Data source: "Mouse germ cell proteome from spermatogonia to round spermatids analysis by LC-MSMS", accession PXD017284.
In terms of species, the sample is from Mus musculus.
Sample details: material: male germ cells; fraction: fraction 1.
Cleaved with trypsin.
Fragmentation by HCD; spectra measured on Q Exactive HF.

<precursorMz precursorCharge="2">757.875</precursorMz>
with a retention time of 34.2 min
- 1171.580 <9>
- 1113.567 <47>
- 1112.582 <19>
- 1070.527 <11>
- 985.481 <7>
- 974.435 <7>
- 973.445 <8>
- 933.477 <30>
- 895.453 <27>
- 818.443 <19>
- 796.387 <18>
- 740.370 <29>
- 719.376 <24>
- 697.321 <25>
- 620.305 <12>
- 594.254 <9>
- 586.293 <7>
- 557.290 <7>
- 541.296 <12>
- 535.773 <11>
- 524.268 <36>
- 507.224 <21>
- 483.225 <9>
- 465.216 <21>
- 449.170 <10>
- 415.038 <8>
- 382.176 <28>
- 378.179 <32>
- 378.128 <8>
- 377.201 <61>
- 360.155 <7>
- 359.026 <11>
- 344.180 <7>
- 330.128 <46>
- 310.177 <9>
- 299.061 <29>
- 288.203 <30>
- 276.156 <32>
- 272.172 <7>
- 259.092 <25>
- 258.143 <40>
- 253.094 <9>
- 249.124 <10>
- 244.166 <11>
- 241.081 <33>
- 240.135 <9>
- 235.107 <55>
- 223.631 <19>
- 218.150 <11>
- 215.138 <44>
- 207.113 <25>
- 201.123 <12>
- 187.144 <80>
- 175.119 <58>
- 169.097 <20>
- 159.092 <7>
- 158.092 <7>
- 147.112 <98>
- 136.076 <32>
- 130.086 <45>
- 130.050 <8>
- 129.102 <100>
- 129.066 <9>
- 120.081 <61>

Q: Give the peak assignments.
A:
- 147.11: y1 +K
- 218.15: y2 +A
- 378.18: y3 +C[Carbamidomethyl]
- 507.22: y4 +E
- 620.31: y5 +I
- 719.38: y6 +V
- 818.44: y7 +V
- 933.48: y8 +D
- 1070.53: y9 +H
- 535.77: y9 2+
- 1171.58: y10 +T
- 586.29: y10 2+
- 215.14: b2 +TL
- 344.18: b3 +E
- 697.32: b6 +THD
- 796.39: b7 +V
- 895.45: b8 +V
- 129.10: y1-H2O
- 130.09: y1-NH3
- 201.12: y2-NH3
- 187.14: a2

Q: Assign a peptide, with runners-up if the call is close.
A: TLETHDVVIEC[Carbamidomethyl]AK (prob. 99%)

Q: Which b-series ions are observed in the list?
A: b2, b3, b6, b7 and b8.

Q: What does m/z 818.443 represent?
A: Ion: y7. m/z: 818.443. Corresponds to the last 7 residues (VVIECAK), charge 1+.

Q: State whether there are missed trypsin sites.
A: Missed cleavages: none.